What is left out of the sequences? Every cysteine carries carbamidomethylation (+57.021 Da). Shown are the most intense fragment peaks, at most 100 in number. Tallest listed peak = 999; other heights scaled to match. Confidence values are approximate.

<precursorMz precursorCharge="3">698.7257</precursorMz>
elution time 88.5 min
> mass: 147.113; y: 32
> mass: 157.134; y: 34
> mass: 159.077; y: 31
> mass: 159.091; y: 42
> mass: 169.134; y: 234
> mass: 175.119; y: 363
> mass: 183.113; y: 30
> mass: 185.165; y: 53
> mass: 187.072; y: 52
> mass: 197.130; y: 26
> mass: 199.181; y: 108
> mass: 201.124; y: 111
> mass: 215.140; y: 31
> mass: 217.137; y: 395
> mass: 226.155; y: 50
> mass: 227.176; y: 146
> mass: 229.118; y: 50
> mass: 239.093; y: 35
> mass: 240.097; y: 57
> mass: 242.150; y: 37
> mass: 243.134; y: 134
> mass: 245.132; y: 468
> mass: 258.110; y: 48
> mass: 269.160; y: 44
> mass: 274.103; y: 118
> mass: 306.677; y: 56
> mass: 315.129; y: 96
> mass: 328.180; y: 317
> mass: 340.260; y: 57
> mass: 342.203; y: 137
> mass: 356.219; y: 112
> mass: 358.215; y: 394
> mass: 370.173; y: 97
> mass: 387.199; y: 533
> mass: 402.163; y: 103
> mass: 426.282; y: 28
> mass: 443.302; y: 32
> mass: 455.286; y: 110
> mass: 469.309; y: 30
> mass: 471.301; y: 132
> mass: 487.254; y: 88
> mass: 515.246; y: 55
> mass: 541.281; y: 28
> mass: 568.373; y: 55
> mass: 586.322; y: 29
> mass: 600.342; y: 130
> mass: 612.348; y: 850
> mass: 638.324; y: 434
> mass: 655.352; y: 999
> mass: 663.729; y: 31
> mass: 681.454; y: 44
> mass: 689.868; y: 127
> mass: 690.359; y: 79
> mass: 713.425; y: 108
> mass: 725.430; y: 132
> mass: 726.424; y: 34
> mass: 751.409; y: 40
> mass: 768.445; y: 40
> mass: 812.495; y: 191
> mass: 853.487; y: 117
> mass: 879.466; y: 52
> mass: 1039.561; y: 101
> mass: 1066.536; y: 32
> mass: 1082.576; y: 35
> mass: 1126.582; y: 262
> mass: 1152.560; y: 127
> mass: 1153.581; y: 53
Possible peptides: unassigned
Precursor neutral mass: 2093.155 Da

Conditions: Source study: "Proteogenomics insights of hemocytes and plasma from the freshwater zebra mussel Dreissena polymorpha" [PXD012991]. Origin (species): Dreissena polymorpha. The digest was prepared with trypsin. The spectra were recorded on Q Exactive.